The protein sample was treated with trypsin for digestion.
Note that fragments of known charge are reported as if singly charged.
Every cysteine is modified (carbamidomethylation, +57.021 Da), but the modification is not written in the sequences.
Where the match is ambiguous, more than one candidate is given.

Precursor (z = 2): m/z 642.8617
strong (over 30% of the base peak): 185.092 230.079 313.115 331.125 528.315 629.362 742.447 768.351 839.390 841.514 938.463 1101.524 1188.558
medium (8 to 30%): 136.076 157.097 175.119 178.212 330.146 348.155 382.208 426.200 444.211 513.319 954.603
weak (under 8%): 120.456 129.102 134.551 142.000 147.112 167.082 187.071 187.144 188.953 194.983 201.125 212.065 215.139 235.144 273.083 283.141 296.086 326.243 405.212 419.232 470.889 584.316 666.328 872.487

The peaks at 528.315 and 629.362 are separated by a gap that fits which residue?
A difference of 101.047 is observed; it matches threonine (T), residue mass 101.048.

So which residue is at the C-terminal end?
That is lysine (K).

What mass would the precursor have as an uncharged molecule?
Subtract 1.00728 from the m/z and multiply the result by 2: 1283.709 Da.

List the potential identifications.
DNTIVLTPANVK
Confidence: 99%

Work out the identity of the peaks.
841.514: y8, 528.315: y5, 742.447: y7, 313.115: b3-H2O, 331.125: b3, 629.362: y6, 230.079: b2, 426.200: b4-H2O, 954.603: y9, 382.208: internal-PANV, 444.211: b4, 283.141: internal-PAN, 147.112: y1, 129.102: y1-H2O, 215.139: internal-TI, 187.144: internal-TI-CO, 326.243: internal-IVL, 212.065: b2-H2O

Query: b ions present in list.
b2, b3 and b4.

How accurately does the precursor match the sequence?
The m/z calculates to 642.8615, so the error is +0.3 ppm.

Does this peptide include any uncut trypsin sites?
Missed cleavages: none.